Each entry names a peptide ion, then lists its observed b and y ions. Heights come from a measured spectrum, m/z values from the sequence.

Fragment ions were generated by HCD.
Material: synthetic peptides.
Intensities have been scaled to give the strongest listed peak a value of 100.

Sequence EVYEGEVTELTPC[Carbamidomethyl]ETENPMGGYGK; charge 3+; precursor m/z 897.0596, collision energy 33
147.113; 13 "y1"
204.134; 30 "y2"
229.118; 26 "b2"
355.171; 4 "y7^2"
367.198; 15 "y3"
392.182; 11 "b3"
424.219; 23 "y4"
481.241; 49 "y5"
521.224; 6 "b4"
578.246; 11 "b5"
612.281; 11 "y6"
671.774; 3 "y12^2"
707.288; 19 "b6"
709.334; 100 "y7"
720.300; 45 "y13^2"
770.824; 7 "y14^2"
806.357; 19 "b7"
823.377; 40 "y8"
907.404; 5 "b8"
952.419; 16 "y9"
1036.447; 12 "b9"
1053.467; 25 "y10"
1149.531; 4 "b10"
1182.510; 30 "y11"
1280.565; 4 "y23^2"
1342.540; 19 "y12"
1439.593; 63 "y13"
1540.641; 6 "y14"

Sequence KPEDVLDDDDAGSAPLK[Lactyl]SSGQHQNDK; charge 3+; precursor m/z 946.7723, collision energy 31
147.113; 27 "y1"
226.155; 13 "b2"
262.140; 16 "y2"
355.198; 8 "b3"
376.183; 12 "y3"
457.210; 10 "y8^2"
470.225; 4 "b4"
500.726; 7 "y9^2"
504.241; 5 "y4"
569.293; 20 "b5"
571.746; 20 "b10^2"
600.784; 13 "y10^2"
607.265; 30 "b11^2"
641.300; 10 "y5"
682.377; 14 "b6"
705.852; 100 "y12^2"
741.371; 24 "y13^2"
784.887; 3 "y14^2"
813.398; 15 "y15^2"
826.380; 21 "y7"
906.430; 42 "y17^2"
912.431; 3 "b8"
913.412; 25 "y8"
963.452; 51 "b18^2"
1000.444; 39 "y9"
1021.456; 13 "y19^2"
1027.458; 2 "b9"
1099.508; 7 "b21^2"
1135.512; 5 "y21^2"
1142.485; 2 "b10"
1200.560; 25 "y10"
1213.522; 4 "b11"
1270.543; 10 "b12"
1289.089; 1 "b24^2"
1313.644; 5 "y11"
1346.602; 2 "b25^2"
1357.575; 8 "b13"
1410.697; 22 "y12"
1428.613; 6 "b14"
1525.665; 5 "b15"
1568.766; 6 "y14"

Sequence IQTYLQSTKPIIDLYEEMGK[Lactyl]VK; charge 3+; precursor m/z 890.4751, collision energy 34
147.113; 34 "y1"
242.150; 100 "b2"
246.181; 24 "y2"
343.198; 28 "b3"
446.297; 13 "y3"
503.319; 39 "y4"
506.261; 20 "b4"
619.345; 7 "b5"
634.359; 36 "y5"
747.404; 4 "b6"
763.402; 36 "y6"
803.923; 3 "y13^2"
834.436; 2 "b7"
867.971; 6 "y14^2"
892.444; 49 "y7"
918.495; 3 "y15^2"
935.483; 4 "b8"
1018.533; 4 "b17^2"
1026.040; 4 "y17^2"
1055.508; 49 "y8"
1082.582; 8 "y18^2"
1160.631; 5 "b10"
1164.114; 5 "y19^2"
1168.592; 27 "y9"
1214.638; 17 "y20^2"
1273.715; 4 "b11"
1283.619; 36 "y10"
1396.703; 23 "y11"
1501.826; 4 "b13"
1509.787; 5 "y12"
1606.840; 67 "y13"
1734.935; 4 "y14"
1835.982; 4 "y15"

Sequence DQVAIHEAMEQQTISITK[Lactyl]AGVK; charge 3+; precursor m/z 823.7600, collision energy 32
147.113; 56 "y1"
244.093; 100 "b2"
246.181; 5 "y2"
303.203; 15 "y3"
338.205; 3 "y6^2"
343.161; 25 "b3"
374.240; 35 "y4"
414.198; 19 "b4"
498.234; 6 "b9^2"
527.282; 14 "b5"
562.756; 1 "b10^2"
574.356; 13 "y5"
626.785; 1 "b11^2"
664.341; 18 "b6"
675.404; 45 "y6"
741.338; 7 "b13^2"
788.488; 29 "y7"
793.384; 32 "b7"
803.429; 59 "y14^2"
841.396; 1 "b15^2"
875.520; 78 "y8"
971.999; 1 "y17^2"
988.604; 22 "y9"
995.461; 16 "b9"
1089.651; 17 "y10"
1112.549; 1 "b20^2"
1124.504; 18 "b10"
1217.710; 7 "y11"
1252.563; 14 "b11"

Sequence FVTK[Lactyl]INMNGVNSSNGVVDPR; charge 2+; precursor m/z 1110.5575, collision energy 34
175.119; 8 "y1"
247.144; 6 "b2"
272.172; 100 "y2"
348.192; 2 "b3"
387.199; 1 "y3"
486.267; 1 "y4"
548.308; 3 "b4"
585.336; 1 "y5"
642.357; 1 "y6"
661.392; 1 "b5"
756.400; 1 "y7"
775.435; 1 "b6"
843.432; 2 "y8"
906.475; 1 "b7"
930.464; 2 "y9"
1044.507; 5 "y10"
1077.540; 1 "b9"
1143.575; 1 "y11"
1200.597; 4 "y12"
1314.640; 5 "y13"
1445.680; 2 "y14"
1559.723; 6 "y15"
1672.807; 2 "y16"

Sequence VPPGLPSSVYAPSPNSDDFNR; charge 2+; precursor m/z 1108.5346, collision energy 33
175.119; 100 "y1"
197.128; 33 "b2"
436.230; 29 "y3"
464.287; 51 "b5"
551.257; 30 "y4"
1059.000; 73 "y20^2"
1148.497; 88 "y10"
1219.534; 31 "y11"
1752.782; 81 "y16"

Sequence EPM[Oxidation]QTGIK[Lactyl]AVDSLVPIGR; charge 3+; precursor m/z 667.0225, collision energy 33
175.119; 87 "y1"
221.642; 11 "y4^2"
227.103; 16 "b2"
232.140; 8 "y2"
271.176; 6 "y5^2"
371.235; 13 "y7^2"
442.277; 100 "y4"
541.346; 51 "y5"
613.859; 26 "y11^2"
654.430; 22 "y6"
741.462; 36 "y7"
856.489; 73 "y8"
955.557; 17 "y9"
1026.594; 14 "y10"

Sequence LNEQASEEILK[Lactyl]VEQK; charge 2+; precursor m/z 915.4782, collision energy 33
147.113; 58 "y1"
228.134; 100 "b2"
275.171; 23 "y2"
404.214; 37 "y3"
503.282; 66 "y4"
703.398; 46 "y5"
816.483; 41 "y6"

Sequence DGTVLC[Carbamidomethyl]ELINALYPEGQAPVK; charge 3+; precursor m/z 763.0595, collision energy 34
147.113; 7 "y1"
173.056; 1 "b2"
246.181; 2 "y2"
274.103; 13 "b3"
343.234; 23 "y3"
373.172; 6 "b4"
413.227; 30 "y8^2"
414.271; 12 "y4"
486.256; 5 "b5"
494.759; 6 "y9^2"
542.330; 2 "y5"
599.351; 20 "y6"
646.286; 7 "b6"
728.394; 18 "y7"
775.329; 5 "b7"
825.446; 100 "y8"
888.413; 12 "b8"
988.510; 26 "y9"
1001.497; 7 "b9"
1101.594; 4 "y10"
1115.540; 3 "b10"
1172.631; 2 "y11"
1186.577; 27 "b11"
1286.674; 3 "y12"

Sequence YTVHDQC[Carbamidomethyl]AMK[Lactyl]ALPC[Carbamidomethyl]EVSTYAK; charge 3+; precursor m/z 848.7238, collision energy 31
147.113; 71 "y1"
218.150; 100 "y2"
265.118; 46 "b2"
381.213; 22 "y3"
482.261; 49 "y4"
501.246; 9 "b4"
527.747; 27 "y9^2"
569.293; 69 "y5"
616.273; 16 "b5"
668.361; 94 "y6"
744.331; 24 "b6"
797.404; 17 "y7"
820.905; 87 "y14^2"
1022.463; 5 "y17^2"
1054.487; 64 "y9"
1082.479; 20 "b18^2"
1167.571; 12 "y10"

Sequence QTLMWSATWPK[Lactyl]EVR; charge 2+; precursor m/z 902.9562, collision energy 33
175.119; 13 "y1"
230.114; 28 "b2"
274.187; 14 "y2"
343.198; 25 "b3"
403.230; 4 "y3"
474.238; 7 "b4"
603.346; 3 "y4"
660.317; 2 "b5"
666.341; 1 "y10^2"
700.399; 62 "y5"
747.349; 2 "b6"
818.387; 1 "b7"
886.478; 31 "y6"
987.526; 37 "y7"
1058.563; 41 "y8"
1145.595; 100 "y9"
1331.674; 76 "y10"
1462.715; 36 "y11"
1575.799; 17 "y12"
1676.846; 2 "y13"

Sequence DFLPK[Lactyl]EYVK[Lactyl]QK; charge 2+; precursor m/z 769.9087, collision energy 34
147.113; 12 "y1"
263.103; 88 "b2"
275.171; 9 "y2"
376.187; 5 "b3"
475.287; 37 "y3"
533.793; 4 "y7^2"
574.356; 16 "y4"
582.319; 100 "y8^2"
638.861; 6 "y9^2"
737.419; 22 "y5"
866.462; 34 "y6"
1066.578; 22 "y7"
1163.631; 89 "y8"
1276.715; 3 "y9"

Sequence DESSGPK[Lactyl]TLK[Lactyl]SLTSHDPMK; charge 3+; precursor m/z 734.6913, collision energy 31
147.113; 44 "y1"
245.077; 100 "b2"
278.153; 23 "y2"
332.109; 18 "b3"
375.206; 87 "y3"
476.162; 3 "b5"
494.235; 6 "b9^2"
508.247; 17 "y9^2"
594.293; 5 "b10^2"
664.848; 6 "y11^2"
694.351; 15 "b12^2"
714.324; 11 "y6"
715.371; 11 "y12^2"
788.391; 1 "b14^2"
815.372; 25 "y7"
815.429; 16 "y13^2"
863.956; 68 "y14^2"
874.379; 1 "b8"
892.467; 73 "y15^2"
928.456; 7 "y8"
935.983; 15 "y16^2"
979.499; 39 "y17^2"
987.463; 5 "b9"
1015.488; 21 "y9"
1215.604; 10 "y10"
1328.688; 1 "y11"
1429.736; 1 "y12"